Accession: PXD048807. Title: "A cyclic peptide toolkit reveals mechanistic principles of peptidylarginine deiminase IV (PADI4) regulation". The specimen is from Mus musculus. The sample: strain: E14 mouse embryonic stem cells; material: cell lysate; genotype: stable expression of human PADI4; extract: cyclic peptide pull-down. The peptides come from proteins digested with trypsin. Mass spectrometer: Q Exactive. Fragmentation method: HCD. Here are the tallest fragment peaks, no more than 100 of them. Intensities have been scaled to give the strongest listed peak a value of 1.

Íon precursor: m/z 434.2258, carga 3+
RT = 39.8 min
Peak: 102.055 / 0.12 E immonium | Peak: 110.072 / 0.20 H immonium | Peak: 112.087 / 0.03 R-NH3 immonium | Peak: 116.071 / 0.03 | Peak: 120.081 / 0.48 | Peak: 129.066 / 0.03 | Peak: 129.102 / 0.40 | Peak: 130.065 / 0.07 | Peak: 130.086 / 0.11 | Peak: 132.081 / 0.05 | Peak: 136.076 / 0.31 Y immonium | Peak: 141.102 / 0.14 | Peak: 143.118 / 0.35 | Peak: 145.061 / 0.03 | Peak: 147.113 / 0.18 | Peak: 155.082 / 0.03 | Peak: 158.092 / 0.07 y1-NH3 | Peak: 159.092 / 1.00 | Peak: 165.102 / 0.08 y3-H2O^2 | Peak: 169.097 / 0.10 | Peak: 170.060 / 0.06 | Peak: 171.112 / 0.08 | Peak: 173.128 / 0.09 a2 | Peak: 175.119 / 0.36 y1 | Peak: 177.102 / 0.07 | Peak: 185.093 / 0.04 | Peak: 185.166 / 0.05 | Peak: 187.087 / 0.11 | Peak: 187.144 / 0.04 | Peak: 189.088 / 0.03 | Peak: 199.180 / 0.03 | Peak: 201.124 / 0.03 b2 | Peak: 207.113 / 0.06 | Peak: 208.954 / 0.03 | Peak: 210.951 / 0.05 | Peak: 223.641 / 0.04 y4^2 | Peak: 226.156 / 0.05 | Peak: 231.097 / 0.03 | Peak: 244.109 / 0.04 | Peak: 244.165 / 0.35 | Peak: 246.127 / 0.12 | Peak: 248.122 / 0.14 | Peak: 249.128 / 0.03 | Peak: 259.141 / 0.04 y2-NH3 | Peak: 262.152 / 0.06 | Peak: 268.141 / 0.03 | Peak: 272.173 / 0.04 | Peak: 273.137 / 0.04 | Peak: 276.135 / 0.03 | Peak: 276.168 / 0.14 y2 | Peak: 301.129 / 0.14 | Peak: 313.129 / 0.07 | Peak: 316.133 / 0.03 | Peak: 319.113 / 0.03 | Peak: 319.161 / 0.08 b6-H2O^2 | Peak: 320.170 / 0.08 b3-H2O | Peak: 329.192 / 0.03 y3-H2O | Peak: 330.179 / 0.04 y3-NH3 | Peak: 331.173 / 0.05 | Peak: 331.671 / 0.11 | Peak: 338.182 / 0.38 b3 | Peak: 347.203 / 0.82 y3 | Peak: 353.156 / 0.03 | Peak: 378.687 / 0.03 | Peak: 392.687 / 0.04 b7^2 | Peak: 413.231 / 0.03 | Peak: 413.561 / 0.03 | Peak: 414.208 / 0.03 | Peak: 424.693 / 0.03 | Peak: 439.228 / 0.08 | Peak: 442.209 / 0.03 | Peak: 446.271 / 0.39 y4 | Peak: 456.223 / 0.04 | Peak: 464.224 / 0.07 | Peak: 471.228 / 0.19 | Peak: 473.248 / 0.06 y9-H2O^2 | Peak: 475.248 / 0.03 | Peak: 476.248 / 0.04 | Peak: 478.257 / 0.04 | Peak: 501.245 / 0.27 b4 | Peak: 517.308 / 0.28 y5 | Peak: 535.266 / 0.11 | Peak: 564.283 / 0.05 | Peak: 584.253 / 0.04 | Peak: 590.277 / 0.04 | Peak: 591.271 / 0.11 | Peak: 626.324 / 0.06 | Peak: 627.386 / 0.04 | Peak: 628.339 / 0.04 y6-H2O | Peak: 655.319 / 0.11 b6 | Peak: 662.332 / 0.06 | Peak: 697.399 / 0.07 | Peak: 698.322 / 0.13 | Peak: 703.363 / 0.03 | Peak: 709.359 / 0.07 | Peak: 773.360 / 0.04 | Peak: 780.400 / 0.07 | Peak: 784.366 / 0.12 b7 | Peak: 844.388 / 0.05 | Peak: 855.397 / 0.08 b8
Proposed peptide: SIHYPGEAVATR (very strong, 99%)
Cleavages seen: 9 of 11; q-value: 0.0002; From protein: Glutamine--fructose-6-phosphate aminotransferase [isomerizing] 2 (Gfpt2, Q9Z2Z9); Location: 188-199; Organism: Mus musculus; Residues the ladder does not order: S1-I2, P5-G6